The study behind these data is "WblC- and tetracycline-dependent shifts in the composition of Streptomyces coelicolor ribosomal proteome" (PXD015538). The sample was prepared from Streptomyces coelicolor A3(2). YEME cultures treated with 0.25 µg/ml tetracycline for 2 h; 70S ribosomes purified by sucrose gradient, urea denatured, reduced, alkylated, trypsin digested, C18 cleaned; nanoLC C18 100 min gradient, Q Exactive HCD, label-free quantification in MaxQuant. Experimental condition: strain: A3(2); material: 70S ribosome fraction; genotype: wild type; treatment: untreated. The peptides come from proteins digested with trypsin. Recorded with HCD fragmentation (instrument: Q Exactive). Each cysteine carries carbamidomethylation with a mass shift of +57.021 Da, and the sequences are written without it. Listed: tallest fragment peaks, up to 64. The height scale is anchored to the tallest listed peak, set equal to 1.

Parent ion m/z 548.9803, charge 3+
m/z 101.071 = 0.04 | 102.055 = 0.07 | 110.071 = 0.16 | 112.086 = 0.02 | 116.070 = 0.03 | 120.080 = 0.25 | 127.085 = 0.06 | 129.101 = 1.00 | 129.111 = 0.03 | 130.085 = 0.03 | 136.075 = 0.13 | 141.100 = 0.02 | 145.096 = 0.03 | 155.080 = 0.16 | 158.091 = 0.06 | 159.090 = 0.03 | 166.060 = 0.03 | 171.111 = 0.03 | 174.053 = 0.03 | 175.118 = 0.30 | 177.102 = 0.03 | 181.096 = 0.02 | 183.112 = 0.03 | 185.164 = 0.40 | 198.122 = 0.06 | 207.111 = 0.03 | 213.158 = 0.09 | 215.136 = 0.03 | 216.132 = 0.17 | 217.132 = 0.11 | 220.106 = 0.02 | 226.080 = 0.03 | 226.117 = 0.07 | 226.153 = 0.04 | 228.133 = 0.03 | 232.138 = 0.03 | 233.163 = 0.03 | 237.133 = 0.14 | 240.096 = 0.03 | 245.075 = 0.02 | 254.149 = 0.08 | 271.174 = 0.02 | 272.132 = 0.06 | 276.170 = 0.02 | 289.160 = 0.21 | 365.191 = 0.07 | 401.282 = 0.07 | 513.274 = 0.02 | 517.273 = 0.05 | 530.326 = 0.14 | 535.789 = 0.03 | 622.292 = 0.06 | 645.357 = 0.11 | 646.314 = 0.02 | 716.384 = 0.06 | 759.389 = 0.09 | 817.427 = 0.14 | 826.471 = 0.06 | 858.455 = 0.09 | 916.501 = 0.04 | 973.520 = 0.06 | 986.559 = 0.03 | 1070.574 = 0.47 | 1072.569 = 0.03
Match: VLFSKPGVTADELIR, very high
Calculated mass: 1643.9247 Da
Protein: RNA-binding protein (SCO2137, Q9X7Z6)
Precursor neutral mass: 1643.919 Da
Stretches of unproven order: V1-L2, F3-K5
Assignments: 102.06: imm. E, 112.09: imm. R-NH3, 120.08: imm. F, 129.11: imm. R, 158.09: y1-NH3, 175.12: y1, 185.16: a2, 213.16: b2, 254.15: int. PGV, 271.17: y2-NH3, 401.28: y3, 530.33: y4, 535.79: y10(2+), 645.36: y5, 716.38: y6, 817.43: y7, 916.50: y8, 973.52: y9, 1070.57: y10
Likely co-fragmented peptide: VHQQEVNEPFKVLELDNR (4+, m/z 549.28): 237.13: b2, 289.16: y2, 365.19: b3, 622.29: b5, 646.31: y5, 759.39: y6, 858.46: y7, 986.56: y8